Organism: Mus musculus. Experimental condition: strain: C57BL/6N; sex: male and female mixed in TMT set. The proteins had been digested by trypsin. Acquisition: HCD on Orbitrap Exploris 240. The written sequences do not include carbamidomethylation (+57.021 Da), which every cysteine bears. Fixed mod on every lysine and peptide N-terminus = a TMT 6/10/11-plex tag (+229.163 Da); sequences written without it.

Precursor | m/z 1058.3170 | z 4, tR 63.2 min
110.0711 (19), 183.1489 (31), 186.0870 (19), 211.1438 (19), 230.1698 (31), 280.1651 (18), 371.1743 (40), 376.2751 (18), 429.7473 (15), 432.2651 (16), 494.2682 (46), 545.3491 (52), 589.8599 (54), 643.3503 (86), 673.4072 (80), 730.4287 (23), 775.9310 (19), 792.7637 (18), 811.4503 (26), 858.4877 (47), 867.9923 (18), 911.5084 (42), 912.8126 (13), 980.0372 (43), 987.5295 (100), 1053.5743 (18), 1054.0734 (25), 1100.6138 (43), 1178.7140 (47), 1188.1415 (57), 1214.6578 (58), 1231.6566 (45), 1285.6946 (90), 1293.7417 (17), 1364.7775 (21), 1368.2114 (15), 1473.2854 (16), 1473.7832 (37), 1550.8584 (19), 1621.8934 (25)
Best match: TTIQGQEINAPICISPTAFHSIAWADGEKSTAK
Certainty: 99%
Chemical formula: C179[13C]12H304N45[15N]3O57S
Theoretical neutral mass: 4229.2399 Da
Share of listed intensity explained: 86%
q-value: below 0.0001
Protein: 2-Hydroxyacid oxidase 2 (Hao2, Q9NYQ2)
Precursor neutral mass: 4229.239 Da
Ion assignments:
110.0711 19 imm H
183.1489 31 internal PI-CO
186.0870 19 internal QG
211.1438 19 internal PI
230.1698 31 cleaved tag
280.1651 18 none
371.1743 40 internal PIC
376.2751 18 y1+
429.7473 15 none
432.2651 16 b2+
494.2682 46 none
545.3491 52 b3+
589.8599 54 y7++
643.3503 86 none
673.4072 80 b4+
730.4287 23 b5+
775.9310 19 y10++
792.7637 18 none
811.4503 26 y11++
858.4877 47 b6+
867.9923 18 y12++
911.5084 42 y13++
912.8126 13 none
980.0372 43 y14++
987.5295 100 b7+
1053.5743 18 y15++
1054.0734 25 y15++ 13C
1100.6138 43 b8+
1178.7140 47 y7+
1188.1415 57 y18++
1214.6578 58 b9+
1231.6566 45 y19++
1285.6946 90 b10+
1293.7417 17 y8+
1364.7775 21 y9+
1368.2114 15 y21++
1473.2854 16 y23++
1473.7832 37 y23++ 13C
1550.8584 19 y10+
1621.8934 25 y11+